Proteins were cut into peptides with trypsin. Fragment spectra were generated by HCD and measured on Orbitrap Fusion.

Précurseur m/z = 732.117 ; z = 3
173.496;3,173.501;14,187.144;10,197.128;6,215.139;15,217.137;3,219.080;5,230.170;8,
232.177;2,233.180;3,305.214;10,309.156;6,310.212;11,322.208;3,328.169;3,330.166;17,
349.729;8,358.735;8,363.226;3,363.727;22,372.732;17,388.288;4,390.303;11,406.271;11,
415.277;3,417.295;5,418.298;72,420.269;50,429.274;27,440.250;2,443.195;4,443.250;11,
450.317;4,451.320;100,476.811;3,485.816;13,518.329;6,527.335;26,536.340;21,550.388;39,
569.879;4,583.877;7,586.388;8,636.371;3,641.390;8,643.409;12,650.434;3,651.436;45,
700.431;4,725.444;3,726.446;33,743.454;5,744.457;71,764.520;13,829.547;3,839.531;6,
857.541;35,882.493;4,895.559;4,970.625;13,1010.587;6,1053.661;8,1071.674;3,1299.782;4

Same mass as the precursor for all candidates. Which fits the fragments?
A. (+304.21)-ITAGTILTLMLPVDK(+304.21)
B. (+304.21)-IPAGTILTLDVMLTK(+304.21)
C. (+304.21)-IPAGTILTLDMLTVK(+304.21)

It is C, (+304.21)-IPAGTILTLDMLTVK(+304.21). The matched b and y ions number 2 for A, 11 for B and 14 for C.

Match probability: 99%
Fragment ions: 451.320 -> y(1), 550.388 -> y(2), 651.436 -> y(3), 764.520 -> y(4), 895.559 -> y(5), 1010.587 -> y(6), 418.298 -> b(1), 586.388 -> b(3), 643.409 -> b(4), 744.457 -> b(5), 857.541 -> b(6), 970.625 -> b(7), 1071.674 -> b(8), 1299.782 -> b(10), 839.531 -> b(6)-H2O, 1053.661 -> b(8)-H2O, 390.303 -> a(1), 829.547 -> a(6), 726.446 -> parent-NH3^3, 187.144 -> internal-TI-CO, 197.128 -> internal-TI-H2O, 215.139 -> internal-TI, 330.166 -> internal-TLD, 440.250 -> internal-PAGTI, 443.250 -> internal-LTLD, 305.214 -> tag ion